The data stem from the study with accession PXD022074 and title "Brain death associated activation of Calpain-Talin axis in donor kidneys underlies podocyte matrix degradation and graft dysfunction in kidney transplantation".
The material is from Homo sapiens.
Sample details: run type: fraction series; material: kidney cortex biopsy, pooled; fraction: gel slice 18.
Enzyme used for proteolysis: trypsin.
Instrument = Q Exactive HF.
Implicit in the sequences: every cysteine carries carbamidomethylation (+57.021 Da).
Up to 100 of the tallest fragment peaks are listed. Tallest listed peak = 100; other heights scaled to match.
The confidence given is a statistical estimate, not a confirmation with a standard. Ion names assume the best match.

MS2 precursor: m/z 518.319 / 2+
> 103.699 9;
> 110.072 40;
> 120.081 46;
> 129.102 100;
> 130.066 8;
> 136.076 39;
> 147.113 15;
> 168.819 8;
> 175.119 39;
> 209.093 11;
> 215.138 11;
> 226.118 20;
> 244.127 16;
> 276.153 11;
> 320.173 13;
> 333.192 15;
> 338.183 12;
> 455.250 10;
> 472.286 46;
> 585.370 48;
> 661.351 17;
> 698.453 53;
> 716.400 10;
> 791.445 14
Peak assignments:
m/z 698.453: y6+
m/z 585.370: y5+
m/z 472.286: y4+
m/z 110.072: immonium H
m/z 175.119: y1+
m/z 320.173: b3-H2O+
m/z 338.183: b3+
Likeliest peptide: LSHLLPSLR
ID confidence: 0.98
PTMs: none | Monoisotopic mass: 1034.6237 Da | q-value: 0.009 | Protein: Membrane progestin receptor alpha (PAQR7, Q86WK9) | Protein's organism: Homo sapiens | Observed mass: 1034.623 Da